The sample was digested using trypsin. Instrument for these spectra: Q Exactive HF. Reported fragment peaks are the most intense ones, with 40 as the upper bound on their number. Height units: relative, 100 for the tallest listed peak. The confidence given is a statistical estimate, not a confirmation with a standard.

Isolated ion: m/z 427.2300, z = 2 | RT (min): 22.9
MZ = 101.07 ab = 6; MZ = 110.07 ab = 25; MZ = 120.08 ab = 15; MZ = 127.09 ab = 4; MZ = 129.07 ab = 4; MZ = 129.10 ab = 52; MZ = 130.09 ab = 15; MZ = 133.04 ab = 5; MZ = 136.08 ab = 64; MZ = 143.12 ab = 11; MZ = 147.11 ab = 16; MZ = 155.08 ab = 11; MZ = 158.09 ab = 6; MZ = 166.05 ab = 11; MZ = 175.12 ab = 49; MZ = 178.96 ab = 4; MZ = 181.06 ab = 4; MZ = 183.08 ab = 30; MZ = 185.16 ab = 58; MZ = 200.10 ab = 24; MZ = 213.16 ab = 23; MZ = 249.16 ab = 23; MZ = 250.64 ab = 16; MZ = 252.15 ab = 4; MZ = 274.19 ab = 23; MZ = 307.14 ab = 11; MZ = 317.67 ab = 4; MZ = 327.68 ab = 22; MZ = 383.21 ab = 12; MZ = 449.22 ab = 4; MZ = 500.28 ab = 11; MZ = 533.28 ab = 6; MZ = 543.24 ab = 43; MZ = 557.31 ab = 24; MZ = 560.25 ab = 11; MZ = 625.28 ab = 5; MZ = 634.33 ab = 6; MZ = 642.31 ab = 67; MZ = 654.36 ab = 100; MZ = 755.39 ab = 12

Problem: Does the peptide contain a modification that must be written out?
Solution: No, none.

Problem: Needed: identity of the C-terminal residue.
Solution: Arginine, symbol R.

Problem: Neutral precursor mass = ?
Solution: The value is 852.445 Da, the product of (m/z − 1.00728) and 2.

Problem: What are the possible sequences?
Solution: AQPGPEVR 0.98

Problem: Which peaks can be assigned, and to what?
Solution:
imm. Q: 101.07
y1-NH3: 158.09
y1: 175.12
b2-NH3: 183.08
b2: 200.10
y4++: 250.64
y2: 274.19
y6++: 327.68
y4: 500.28
y5: 557.31
y6: 654.36

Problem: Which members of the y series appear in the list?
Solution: y1, y2, y4, y5 and y6.

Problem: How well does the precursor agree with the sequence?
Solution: Error +0.1 ppm vs. calculated m/z 427.2300.

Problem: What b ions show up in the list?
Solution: b2.

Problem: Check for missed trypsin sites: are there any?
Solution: Zero.